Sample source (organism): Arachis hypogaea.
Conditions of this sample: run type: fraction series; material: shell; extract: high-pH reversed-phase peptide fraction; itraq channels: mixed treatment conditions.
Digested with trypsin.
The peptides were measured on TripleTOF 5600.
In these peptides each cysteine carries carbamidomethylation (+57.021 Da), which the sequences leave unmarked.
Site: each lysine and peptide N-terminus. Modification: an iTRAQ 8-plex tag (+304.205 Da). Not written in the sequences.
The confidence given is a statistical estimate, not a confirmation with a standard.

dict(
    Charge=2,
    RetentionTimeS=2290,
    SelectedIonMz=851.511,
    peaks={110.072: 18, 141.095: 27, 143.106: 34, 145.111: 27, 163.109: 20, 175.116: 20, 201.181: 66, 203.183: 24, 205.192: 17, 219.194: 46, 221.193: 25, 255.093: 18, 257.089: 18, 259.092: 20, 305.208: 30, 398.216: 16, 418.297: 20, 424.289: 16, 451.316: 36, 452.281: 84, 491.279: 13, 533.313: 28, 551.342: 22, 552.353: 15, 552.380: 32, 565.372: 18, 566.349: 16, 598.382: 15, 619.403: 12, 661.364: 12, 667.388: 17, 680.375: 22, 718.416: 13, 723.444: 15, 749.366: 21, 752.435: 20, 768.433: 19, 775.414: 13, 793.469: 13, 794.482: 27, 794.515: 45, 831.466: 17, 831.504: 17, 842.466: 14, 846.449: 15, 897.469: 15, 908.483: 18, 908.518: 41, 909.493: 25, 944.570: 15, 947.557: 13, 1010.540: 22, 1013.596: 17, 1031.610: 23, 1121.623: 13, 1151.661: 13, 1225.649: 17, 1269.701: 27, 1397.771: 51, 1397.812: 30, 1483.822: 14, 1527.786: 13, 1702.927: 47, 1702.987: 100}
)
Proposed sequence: FVELDPVFK (firm)
PTMs: only the fixed ones
Calculated monoisotopic mass: 1700.9963 Da
Matched intensity: 18%
Bond coverage: 6 of 8
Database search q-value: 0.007
Observed mass: 1701.007 Da
Residues whose order the peaks leave open: E3-L4, P6-V7
Marked peaks: 424.289 is a1, 451.316 is y1, 452.281 is b1, 551.342 is b2, 598.382 is y2, 793.469 is b4, 794.515 is y4, 908.518 is b5, 1151.661 is y7